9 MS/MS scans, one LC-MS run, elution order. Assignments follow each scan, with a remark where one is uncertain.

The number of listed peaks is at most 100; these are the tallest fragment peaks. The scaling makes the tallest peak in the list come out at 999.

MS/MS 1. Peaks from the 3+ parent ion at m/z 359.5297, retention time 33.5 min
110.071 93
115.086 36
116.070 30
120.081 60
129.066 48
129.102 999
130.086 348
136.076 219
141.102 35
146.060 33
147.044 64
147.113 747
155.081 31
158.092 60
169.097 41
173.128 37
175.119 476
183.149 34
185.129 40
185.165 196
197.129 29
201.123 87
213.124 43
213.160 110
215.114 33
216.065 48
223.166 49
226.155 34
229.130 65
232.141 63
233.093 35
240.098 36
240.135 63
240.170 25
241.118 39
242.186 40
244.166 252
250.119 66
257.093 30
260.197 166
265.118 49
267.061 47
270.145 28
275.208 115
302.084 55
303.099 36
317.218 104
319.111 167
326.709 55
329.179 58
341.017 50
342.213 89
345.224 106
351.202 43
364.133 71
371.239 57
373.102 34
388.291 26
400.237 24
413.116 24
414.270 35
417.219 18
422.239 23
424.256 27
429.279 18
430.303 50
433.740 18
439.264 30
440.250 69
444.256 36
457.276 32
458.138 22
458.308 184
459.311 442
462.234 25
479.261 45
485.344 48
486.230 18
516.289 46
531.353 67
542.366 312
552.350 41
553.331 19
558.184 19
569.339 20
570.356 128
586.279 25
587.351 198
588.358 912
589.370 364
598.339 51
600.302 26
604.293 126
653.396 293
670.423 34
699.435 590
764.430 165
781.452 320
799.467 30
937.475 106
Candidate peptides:
1) NYEQGPIKK (0.99)
Elemental formula: C48H77N13O15
Theoretical neutral mass: 1075.5662 Da
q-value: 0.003
Annotation: 129.102 y1-H2O+, 130.086 y1-NH3+, 136.076 imm(Y), 147.113 y1+, 250.119 a2+, 275.208 y2+, 388.291 y3+, 400.237 y7++, 485.344 y4+, 542.366 y5+, 653.396 y6-NH3+, 670.423 y6+, 781.452 y7-H2O+, 799.467 y7+

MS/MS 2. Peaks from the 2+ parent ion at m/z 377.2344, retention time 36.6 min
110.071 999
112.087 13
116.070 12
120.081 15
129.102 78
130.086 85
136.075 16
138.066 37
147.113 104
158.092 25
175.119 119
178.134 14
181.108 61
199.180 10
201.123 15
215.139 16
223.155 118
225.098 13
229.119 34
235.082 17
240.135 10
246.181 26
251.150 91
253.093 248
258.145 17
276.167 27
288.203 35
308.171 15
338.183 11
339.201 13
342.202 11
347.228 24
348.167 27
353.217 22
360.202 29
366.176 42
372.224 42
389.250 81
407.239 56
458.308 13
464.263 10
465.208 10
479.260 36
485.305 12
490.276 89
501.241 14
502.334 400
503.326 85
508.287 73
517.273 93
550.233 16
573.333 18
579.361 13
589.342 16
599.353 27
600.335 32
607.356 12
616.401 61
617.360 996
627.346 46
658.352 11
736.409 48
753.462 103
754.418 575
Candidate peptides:
1) HIGVTVK (0.99)
Elemental formula: C34H60N10O9
Theoretical neutral mass: 752.4545 Da
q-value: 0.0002
Annotation: 110.071 imm(H), 129.102 y1-H2O+, 130.086 y1-NH3+, 147.113 y1+, 215.139 y4-NH3++, 223.155 a2+, 240.135 int GVT-H2O, 246.181 y2+, 251.150 b2+, 258.145 int GVT, 308.171 b3+, 347.228 y3+, 407.239 b4+, 485.305 y5-H2O+, 490.276 b5-H2O+, 508.287 b5+, 579.361 a6+, 589.342 b6-H2O+, 607.356 b6+, 616.401 y6+, 753.462 precursor+

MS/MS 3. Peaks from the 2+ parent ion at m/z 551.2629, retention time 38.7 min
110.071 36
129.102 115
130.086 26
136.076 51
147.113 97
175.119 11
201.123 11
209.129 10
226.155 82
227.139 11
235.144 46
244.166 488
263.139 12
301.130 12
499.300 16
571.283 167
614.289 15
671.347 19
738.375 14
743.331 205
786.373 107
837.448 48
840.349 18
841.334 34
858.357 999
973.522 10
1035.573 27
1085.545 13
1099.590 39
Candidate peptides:
1) DGDGLREDPK (0.85)
Elemental formula: C44H72N14O19
Theoretical neutral mass: 1100.5098 Da
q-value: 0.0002
Annotation: 129.102 y1-H2O+, 130.086 y1-NH3+, 147.113 y1+, 226.155 y2-H2O+, 227.139 y2-NH3+, 244.166 y2+, 614.289 b6+, 743.331 b7+, 840.349 b8-H2O+, 841.334 b8-NH3+, 858.357 b8+

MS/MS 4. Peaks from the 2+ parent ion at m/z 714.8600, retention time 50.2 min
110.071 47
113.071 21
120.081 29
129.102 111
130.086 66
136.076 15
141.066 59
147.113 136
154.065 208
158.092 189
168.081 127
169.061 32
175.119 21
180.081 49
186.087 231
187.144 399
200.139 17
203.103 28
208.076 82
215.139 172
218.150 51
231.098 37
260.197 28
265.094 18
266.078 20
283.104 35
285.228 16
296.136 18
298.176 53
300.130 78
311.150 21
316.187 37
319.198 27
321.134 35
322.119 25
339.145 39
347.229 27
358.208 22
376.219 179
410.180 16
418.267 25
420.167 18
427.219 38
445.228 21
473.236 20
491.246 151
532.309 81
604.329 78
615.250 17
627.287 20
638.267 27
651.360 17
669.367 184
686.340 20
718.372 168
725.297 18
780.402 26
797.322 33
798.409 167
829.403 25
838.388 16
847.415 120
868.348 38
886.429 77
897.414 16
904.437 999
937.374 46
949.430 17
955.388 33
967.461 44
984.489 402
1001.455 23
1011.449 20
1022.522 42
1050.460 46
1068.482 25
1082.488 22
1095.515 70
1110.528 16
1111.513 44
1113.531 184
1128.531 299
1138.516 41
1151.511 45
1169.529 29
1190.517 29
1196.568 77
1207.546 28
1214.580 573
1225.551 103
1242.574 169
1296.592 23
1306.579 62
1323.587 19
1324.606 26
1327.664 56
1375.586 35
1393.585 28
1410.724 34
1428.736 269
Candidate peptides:
1) TLTEWEHNASIK (0.99)
Elemental formula: C63H97N17O21
Theoretical neutral mass: 1427.7045 Da
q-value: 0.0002
Annotation: 110.071 imm(H), 129.102 y1-H2O+, 130.086 y1-NH3+, 147.113 y1+, 187.144 a2+, 215.139 b2+, 260.197 y2+, 298.176 b3-H2O+, 316.187 b3+, 347.229 y3+, 410.180 int HNAS, 418.267 y4+, 427.219 b4-H2O+, 445.228 b4+, 532.309 y5+, 651.360 y6-H2O+, 669.367 y6+, 780.402 y7-H2O+, 798.409 y7+, 897.414 b7+, 967.461 y8-NH3+, 984.489 y8+, 1011.449 b8+, 1082.488 b9+, 1095.515 y9-H2O+, 1113.531 y9+, 1151.511 b10-H2O+, 1169.529 b10+, 1196.568 y10-H2O+, 1214.580 y10+, 1327.664 y11+

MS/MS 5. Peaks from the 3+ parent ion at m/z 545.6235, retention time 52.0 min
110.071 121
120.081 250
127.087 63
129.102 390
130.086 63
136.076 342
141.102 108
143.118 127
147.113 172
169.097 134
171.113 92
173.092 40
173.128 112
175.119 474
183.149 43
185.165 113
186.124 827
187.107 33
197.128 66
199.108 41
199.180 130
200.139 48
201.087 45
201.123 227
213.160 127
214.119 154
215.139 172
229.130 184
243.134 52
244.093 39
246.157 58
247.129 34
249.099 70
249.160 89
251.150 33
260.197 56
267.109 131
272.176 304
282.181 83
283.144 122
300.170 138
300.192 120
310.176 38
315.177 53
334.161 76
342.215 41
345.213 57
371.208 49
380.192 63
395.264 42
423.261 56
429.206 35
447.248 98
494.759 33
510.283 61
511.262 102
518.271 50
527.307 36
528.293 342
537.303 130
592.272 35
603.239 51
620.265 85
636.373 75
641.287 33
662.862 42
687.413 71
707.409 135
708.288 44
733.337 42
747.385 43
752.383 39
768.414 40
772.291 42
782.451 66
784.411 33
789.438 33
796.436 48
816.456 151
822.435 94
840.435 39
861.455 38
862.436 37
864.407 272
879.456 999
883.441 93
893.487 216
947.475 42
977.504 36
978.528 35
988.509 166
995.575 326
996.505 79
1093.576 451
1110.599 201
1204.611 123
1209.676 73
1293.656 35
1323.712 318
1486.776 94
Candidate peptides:
1) EIVAEPLDIHHAYK (0.90)
Elemental formula: C75H115N19O22
Theoretical neutral mass: 1633.8464 Da
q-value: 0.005
Annotation: 110.071 imm(H), 129.102 y1-H2O+, 130.086 y1-NH3+, 136.076 imm(Y), 147.113 y1+, 215.139 a2+, 243.134 b2+, 310.176 y2+, 518.271 y4+, 768.414 y6+, 883.441 y7+, 1093.576 y9+, 1204.611 y10-H2O+, 1293.656 y11+

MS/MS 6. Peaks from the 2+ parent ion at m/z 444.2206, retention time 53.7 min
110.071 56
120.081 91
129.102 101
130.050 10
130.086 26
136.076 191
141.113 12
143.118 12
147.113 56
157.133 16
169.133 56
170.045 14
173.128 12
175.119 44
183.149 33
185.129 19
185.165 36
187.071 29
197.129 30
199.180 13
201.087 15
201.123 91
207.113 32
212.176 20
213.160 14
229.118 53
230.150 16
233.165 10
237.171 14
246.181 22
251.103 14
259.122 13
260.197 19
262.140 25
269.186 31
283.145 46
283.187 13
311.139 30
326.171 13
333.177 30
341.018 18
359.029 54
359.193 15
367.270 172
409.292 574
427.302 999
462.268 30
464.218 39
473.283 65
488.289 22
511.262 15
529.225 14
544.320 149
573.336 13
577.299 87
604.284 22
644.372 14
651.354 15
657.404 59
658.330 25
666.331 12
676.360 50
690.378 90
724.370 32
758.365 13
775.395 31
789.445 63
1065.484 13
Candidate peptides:
1) YFIMADK (0.95)
Elemental formula: C42H62N8O11S
Theoretical neutral mass: 886.4259 Da
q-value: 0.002
Annotation: 120.081 imm(F), 129.102 y1-H2O+, 130.086 y1-NH3+, 136.076 imm(Y), 147.113 y1+, 262.140 y2+, 283.145 a2+, 311.139 b2+, 333.177 y3+, 464.218 y4+, 577.299 y5+, 724.370 y6+

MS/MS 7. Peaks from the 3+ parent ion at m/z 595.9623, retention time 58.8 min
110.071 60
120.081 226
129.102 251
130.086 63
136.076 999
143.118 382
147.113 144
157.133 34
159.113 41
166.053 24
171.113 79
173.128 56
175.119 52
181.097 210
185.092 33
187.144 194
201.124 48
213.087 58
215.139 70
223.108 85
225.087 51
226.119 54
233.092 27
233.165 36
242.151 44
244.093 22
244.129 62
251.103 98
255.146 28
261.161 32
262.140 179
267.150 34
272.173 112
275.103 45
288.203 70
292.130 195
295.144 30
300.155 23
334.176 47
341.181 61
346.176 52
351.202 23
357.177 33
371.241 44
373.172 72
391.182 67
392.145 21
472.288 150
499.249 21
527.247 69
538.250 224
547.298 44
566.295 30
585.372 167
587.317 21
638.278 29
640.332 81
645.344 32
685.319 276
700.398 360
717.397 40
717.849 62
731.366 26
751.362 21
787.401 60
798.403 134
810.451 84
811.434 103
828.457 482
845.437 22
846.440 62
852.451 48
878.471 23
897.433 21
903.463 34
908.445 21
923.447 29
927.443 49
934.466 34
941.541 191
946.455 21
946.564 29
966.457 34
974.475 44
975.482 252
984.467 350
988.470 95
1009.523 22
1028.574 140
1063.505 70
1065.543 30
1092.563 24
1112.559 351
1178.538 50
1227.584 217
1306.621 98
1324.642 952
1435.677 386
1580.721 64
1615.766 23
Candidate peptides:
1) GLYQPDKGEIFFEDK (0.99)
Elemental formula: C83H120N18O26
Theoretical neutral mass: 1784.8621 Da
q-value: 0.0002
Annotation: 120.081 imm(F), 129.102 y1-H2O+, 130.086 y1-NH3+, 136.076 imm(Y), 143.118 a2+, 147.113 y1+, 171.113 b2+, 185.092 int PD-CO, 213.087 int PD, 226.119 int QP, 233.165 int IF-CO, 244.129 y2-H2O+, 261.161 int IF, 262.140 y2+, 267.150 int FF-CO, 292.130 int YQ, 295.144 int FF, 300.155 int GEI, 334.176 b3+, 341.181 int PDK, 373.172 y3-H2O+, 391.182 y3+, 392.145 int FED, 527.247 int PDKGE, 538.250 y4+, 640.332 int PDKGEI, 685.319 y5+, 717.849 y12-H2O++, 798.403 y6+, 927.443 y7+, 966.457 y8-H2O+, 984.467 y8+, 988.470 b9+, 1112.559 y9+, 1227.584 y10+, 1306.621 y11-H2O+, 1324.642 y11+, 1435.677 y12-NH3+, 1615.766 y13+

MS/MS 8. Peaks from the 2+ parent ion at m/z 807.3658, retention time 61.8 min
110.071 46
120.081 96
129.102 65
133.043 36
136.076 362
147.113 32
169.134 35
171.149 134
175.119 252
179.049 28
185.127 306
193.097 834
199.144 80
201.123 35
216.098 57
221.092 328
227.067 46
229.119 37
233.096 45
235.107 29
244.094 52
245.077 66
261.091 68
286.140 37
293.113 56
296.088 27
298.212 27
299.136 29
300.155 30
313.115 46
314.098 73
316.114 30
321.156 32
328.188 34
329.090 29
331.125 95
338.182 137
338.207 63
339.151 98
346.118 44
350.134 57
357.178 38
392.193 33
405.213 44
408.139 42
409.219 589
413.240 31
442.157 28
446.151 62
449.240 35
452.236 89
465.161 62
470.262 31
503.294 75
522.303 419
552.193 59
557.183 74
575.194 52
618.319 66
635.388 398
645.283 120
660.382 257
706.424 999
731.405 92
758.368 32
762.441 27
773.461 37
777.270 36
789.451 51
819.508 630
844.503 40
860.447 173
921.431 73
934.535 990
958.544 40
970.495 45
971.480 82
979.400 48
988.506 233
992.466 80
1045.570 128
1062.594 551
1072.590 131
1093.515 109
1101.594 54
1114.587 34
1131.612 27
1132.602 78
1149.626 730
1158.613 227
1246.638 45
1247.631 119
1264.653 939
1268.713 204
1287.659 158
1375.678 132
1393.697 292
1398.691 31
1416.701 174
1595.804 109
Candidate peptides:
1) GMAGGFTAYIPEEDR (0.50)
Annotation: 120.081 imm(F), 136.076 imm(Y), 175.119 y1+, 645.283 y5+, 758.368 y6+, 921.431 y7+, 992.466 y8+, 1093.515 y9+

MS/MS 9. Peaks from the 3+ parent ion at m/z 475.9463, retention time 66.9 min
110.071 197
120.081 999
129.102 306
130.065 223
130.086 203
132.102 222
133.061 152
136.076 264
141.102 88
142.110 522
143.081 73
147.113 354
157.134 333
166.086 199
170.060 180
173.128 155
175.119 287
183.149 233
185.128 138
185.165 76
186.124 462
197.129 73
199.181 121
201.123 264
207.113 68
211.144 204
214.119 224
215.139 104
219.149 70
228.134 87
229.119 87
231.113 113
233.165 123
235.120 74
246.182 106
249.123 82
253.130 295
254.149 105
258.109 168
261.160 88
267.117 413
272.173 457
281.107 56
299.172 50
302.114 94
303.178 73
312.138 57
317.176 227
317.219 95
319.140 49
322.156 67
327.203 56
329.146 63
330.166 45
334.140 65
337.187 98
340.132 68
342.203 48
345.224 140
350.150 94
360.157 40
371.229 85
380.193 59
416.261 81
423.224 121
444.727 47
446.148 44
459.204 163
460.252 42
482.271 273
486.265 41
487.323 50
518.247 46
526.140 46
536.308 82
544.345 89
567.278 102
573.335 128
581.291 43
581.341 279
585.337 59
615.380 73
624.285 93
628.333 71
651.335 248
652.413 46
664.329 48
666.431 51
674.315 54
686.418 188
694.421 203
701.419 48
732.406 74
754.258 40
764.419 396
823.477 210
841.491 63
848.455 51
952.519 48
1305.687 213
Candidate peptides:
1) RIPDVLFVVDPR (0.99)
Elemental formula: C66H108N18O17
Theoretical neutral mass: 1424.8140 Da
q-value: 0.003
Annotation: 120.081 imm(F), 175.119 y1+, 235.120 y4-NH3++, 272.173 y2+, 482.271 b4+, 486.265 y4+, 581.341 b5+, 585.337 y5+, 666.431 a6+, 694.421 b6+, 732.406 y6+, 823.477 b7-H2O+, 841.491 b7+

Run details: Protein cleavage by trypsin. Tandem mass spectra were obtained on Orbitrap Exploris 480.